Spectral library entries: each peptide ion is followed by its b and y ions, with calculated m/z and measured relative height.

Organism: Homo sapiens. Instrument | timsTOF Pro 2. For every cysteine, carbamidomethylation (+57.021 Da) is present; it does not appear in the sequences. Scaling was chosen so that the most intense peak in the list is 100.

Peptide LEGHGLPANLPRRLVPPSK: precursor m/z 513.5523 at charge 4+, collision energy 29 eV
243.13 17 b2
331.20 46 y3
398.76 36 y7++
428.25 8 y4
437.21 76 b4
494.24 47 b5
527.32 35 y5
607.32 48 b6
674.41 37 y12++
722.94 100 y13++
779.48 52 y14++
796.50 37 y7
807.99 79 y15++
1049.66 8 y9

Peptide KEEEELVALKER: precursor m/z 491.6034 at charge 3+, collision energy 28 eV
304.16 27 y2
308.69 26 y5++
323.14 18 b5++
358.23 38 y6++
429.22 7 b7++
432.26 17 y3
516.23 31 b4
543.81 21 y9++
545.34 100 y4
608.33 46 y10++
616.38 94 y5
645.27 60 b5
672.85 22 y11++
715.45 48 y6
758.36 96 b6
828.53 16 y7
857.43 26 b7
928.46 24 b8
957.57 6 y8
1041.55 10 b9
1086.62 20 y9

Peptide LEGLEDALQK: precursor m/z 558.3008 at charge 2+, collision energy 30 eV
243.13 11 b2
275.17 16 y2
300.16 20 b3
388.26 10 y3
413.24 6 b4
459.29 8 y4
542.28 8 b5
574.32 10 y5
657.31 3 b6
703.36 36 y6
728.35 12 b7
816.45 12 y7
841.43 1 b8
873.47 100 y8
969.49 5 b9
1002.51 22 y9

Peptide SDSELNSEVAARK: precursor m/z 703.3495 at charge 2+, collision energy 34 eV
419.14 38 b4
445.29 100 y4
532.22 13 b5
544.36 26 y5
646.27 26 b6
673.40 13 y6
733.30 6 b7
760.43 35 y7
874.47 34 y8
987.56 33 y9
1203.63 5 y11

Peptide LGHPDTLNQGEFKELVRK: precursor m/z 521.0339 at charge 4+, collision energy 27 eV
308.17 55 b3
460.29 63 y7++
515.37 38 y4
524.81 74 y8++
553.32 67 y9++
617.35 83 y10++
621.30 76 b6
644.41 100 y5
674.37 54 y11++
734.38 38 b7
772.50 59 y6
781.44 44 y13++
783.88 60 b14++
838.95 72 y14++
848.43 47 b8
1048.61 59 y8

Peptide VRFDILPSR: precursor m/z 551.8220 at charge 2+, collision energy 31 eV
359.20 20 y3
472.29 24 y4
518.27 58 b4
585.37 42 y5
631.36 50 b5
700.40 47 y6
744.44 100 b6
847.47 66 y7
928.53 28 b8

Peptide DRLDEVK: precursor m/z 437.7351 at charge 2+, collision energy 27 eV
246.18 11 y2
272.14 12 b2
375.22 8 y3
385.22 24 b3
490.25 8 y4
500.25 54 b4
603.33 5 y5
629.29 100 b5
728.36 49 b6

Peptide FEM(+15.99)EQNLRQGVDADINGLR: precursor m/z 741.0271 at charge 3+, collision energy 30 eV
345.22 44 y3
424.15 33 b3
459.27 50 y4
486.76 45 y9++
532.75 7 b8++
572.35 41 y5
596.77 94 b9++
625.29 53 b10++
657.35 68 y12++
674.82 85 b11++
681.25 16 b5
687.38 66 y6
732.33 38 b12++
758.42 55 y7
767.85 61 b13++
770.91 100 y14++
795.30 27 b6
825.36 47 b14++
834.94 52 y15++
873.44 66 y8
899.46 51 y16++
908.38 16 b7
972.51 28 y9
972.98 14 y17++
1029.53 7 y10
1037.50 36 y18++
1064.48 30 b8
1157.59 26 y11
1192.54 9 b9

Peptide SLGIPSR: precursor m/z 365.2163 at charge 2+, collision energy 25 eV
258.14 19 b3
262.15 5 y2
359.20 18 y3
472.29 10 y4
529.31 100 y5
642.39 9 y6

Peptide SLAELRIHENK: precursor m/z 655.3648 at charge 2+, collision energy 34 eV
390.20 38 y3
401.20 57 b4
527.26 30 y4
640.34 68 y5
670.39 100 b6
783.47 31 b7
796.44 29 y6
909.53 43 y7
920.53 78 b8
1038.57 77 y8
1049.57 20 b9
1109.61 49 y9
1163.62 19 b10
1222.69 12 y10

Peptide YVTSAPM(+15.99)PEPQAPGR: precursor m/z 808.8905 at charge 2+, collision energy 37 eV
263.14 60 b2
329.19 70 y3
364.19 55 b3
400.23 84 y4
451.22 86 b4
522.26 64 b5
625.34 34 y6
766.34 49 b7
851.44 69 y8
992.44 29 b9
1089.49 61 b10
1095.53 53 y10
1253.59 100 y12
1453.71 35 y14

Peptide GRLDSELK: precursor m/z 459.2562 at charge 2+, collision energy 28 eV
442.24 46 b4
476.27 53 y4
529.27 35 b5
591.30 100 y5
658.32 93 b6
704.38 40 y6
771.40 80 b7

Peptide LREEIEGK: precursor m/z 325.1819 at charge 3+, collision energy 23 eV
270.19 40 b2
333.18 26 y3
399.24 16 b3
414.22 17 b7++
430.73 27 y7++
446.26 29 y4
528.28 100 b4
575.30 49 y5
641.36 28 b5
704.35 7 y6

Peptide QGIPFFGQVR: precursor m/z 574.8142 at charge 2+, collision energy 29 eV
299.17 18 b3
396.22 8 b4
459.27 19 y4
606.34 16 y5
690.36 7 b6
753.40 19 y6
850.46 100 y7
963.54 11 y8
1020.56 7 y9